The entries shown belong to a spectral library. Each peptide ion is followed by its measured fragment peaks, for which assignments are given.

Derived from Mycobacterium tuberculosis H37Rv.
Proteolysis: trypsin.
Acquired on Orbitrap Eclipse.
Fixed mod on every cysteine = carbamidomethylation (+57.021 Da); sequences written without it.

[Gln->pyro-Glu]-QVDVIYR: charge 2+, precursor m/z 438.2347
110.071: 7
120.080: 28
129.102: 19
130.086: 8
136.075: 7 = imm. Y
143.118: 4
147.112: 10
157.133: 8
158.092: 6 = y1-NH3
159.076: 6
169.133: 8
173.128: 6
175.119: 33 = y1
183.112: 25 = a2
183.149: 14
185.164: 4
187.107: 17
187.144: 24
199.107: 5
199.180: 4
201.123: 6
211.108: 6 = b2
211.144: 11
215.139: 5
227.102: 9
233.132: 12
234.145: 7
249.160: 4
258.145: 5
288.203: 4
317.190: 9
321.156: 10 = y2-NH3
326.136: 7 = b3
330.191: 6
331.203: 4
338.182: 26 = y2
340.187: 10
347.229: 4
349.217: 4
364.222: 9
366.205: 5
387.709: 4
388.257: 5
392.257: 4
397.206: 6
402.243: 31
406.766: 5
416.261: 9
420.254: 100
431.261: 5
451.267: 45 = y3
501.333: 5
517.335: 8
531.292: 6
550.337: 9 = y4
616.405: 6
630.383: 6
646.320: 9
665.361: 12 = y5
692.409: 4
727.429: 4
739.469: 6
763.451: 4
774.411: 10
P(correct): 0.99

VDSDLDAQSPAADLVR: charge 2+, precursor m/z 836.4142
169.098: 12 = int. PA
175.072: 4 = int. DS-CO
175.120: 30 = y1
185.057: 5 = int. DS-H2O
187.109: 13 = a2
200.104: 4 = int. AQ
201.124: 11 = int. DL-CO
203.067: 11 = int. DS
215.104: 28 = b2
229.120: 16 = int. DL
257.162: 5 = y2-NH3
270.146: 4
274.189: 6 = y2
283.168: 6
300.085: 18 = int. DSD-H2O
300.158: 5 = int. LDA
302.136: 6 = b3
315.133: 5 = int. DAQ
316.152: 7 = int. SDL
318.095: 28 = int. DSD
325.142: 6
327.169: 4 = int. SPAA
330.193: 21
344.148: 10 = int. DLD
355.164: 14 = int. PAAD
387.274: 42 = y3
399.156: 12 = b4-H2O
403.184: 7
413.171: 5
417.165: 19 = b4
431.180: 19 = int. DSDL
440.253: 5
442.194: 4
454.186: 6
468.248: 8 = int. PAADL
472.193: 5
502.302: 8 = y4
528.199: 6
530.250: 4 = b5
546.208: 9
555.279: 5
573.340: 8 = y5
617.250: 7
644.379: 6 = y6
645.274: 4 = b6
724.402: 7 = y7-NH3
741.430: 100 = y7
741.577: 4
810.451: 4 = y8-H2O
811.440: 5 = y8-NH3
828.462: 95 = y8
938.509: 9 = y9-H2O
939.497: 28 = y9-NH3
956.521: 44 = y9
992.521: 5
1010.511: 4
1027.558: 67 = y10
1088.550: 5
1124.582: 6 = y11-H2O
1125.564: 7 = y11-NH3
1128.660: 4
1142.585: 74 = y11
1255.668: 12 = y12
1370.691: 4 = y13
P(correct): 0.99

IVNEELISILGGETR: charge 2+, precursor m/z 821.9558
110.071: 4
120.081: 10
127.086: 4
129.102: 9
136.076: 7
155.081: 4
158.092: 5 = y1-NH3
159.092: 4
171.113: 4
175.119: 17 = y1
181.665: 11
185.165: 21 = a2
187.144: 12
201.088: 5
212.103: 4
213.160: 13 = b2
215.140: 4
226.120: 3
240.099: 4
244.094: 6
246.155: 3
257.125: 4
272.173: 4
276.165: 4 = y2
280.166: 4
283.140: 3
286.165: 4
330.147: 5
330.191: 100
369.215: 3
373.134: 5
373.232: 4
374.216: 11
376.194: 18
427.244: 7
450.203: 4
457.253: 10
485.232: 4
503.255: 8
515.319: 12
517.276: 10
518.269: 5
519.253: 9 = y5
535.285: 6
574.294: 15
632.333: 5 = y6
659.374: 6
660.377: 7
680.341: 4
687.376: 12
742.403: 4
804.386: 5
805.360: 5
816.423: 16
832.450: 15 = y8
839.453: 8
848.448: 8
887.455: 25
945.526: 9 = y9
948.519: 4
986.516: 4
1043.542: 23
1058.602: 8 = y10
1114.583: 10
P(correct): 0.99